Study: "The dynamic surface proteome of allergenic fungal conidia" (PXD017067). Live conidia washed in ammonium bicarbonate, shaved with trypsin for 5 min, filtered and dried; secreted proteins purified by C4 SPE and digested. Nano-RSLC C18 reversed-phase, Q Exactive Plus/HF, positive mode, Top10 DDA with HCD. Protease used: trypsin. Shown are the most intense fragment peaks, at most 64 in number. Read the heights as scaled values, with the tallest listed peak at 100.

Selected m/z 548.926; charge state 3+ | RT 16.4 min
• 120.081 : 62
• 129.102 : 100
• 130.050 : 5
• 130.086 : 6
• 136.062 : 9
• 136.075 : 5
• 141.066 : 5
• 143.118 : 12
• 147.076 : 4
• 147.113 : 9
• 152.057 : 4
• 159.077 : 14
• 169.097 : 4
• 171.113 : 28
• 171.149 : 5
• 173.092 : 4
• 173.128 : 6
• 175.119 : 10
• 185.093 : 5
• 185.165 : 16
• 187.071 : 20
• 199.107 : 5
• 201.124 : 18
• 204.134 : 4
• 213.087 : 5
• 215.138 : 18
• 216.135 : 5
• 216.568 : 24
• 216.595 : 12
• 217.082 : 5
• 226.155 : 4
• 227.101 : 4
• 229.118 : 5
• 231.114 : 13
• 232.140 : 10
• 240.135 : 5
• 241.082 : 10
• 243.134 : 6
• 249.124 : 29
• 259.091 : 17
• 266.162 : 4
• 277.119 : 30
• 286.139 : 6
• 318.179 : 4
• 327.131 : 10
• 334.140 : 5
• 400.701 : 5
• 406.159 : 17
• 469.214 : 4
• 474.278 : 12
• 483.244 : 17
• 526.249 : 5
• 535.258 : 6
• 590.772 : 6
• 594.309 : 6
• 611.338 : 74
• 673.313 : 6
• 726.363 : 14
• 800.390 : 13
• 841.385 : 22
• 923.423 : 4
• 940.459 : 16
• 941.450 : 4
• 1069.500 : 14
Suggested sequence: IGEFEEVDDHRNGK
Confidence in the match: 99%
Modifications: none
Theoretical neutral mass: 1643.7540 Da
Backbone bonds with an ion: 11 of 13
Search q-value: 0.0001
Measured neutral mass: 1643.756 Da
What each peak is: [(129.102, "y1-H2O"), (611.338, "y5"), (120.081, "immonium F"), (171.113, "b2"), (841.385, "y7"), (406.159, "internal-EFE"), (940.459, "y8"), (1069.500, "y9"), (726.363, "y6"), (143.118, "a2"), (474.278, "y4"), (147.113, "y1"), (590.772, "y10-H2O 2+"), (130.086, "y1-NH3"), (673.313, "y11 2+"), (594.309, "y5-NH3"), (535.258, "y9 2+"), (334.140, "internal-GEF"), (526.249, "y9-H2O 2+"), (318.179, "y3"), (204.134, "y2")]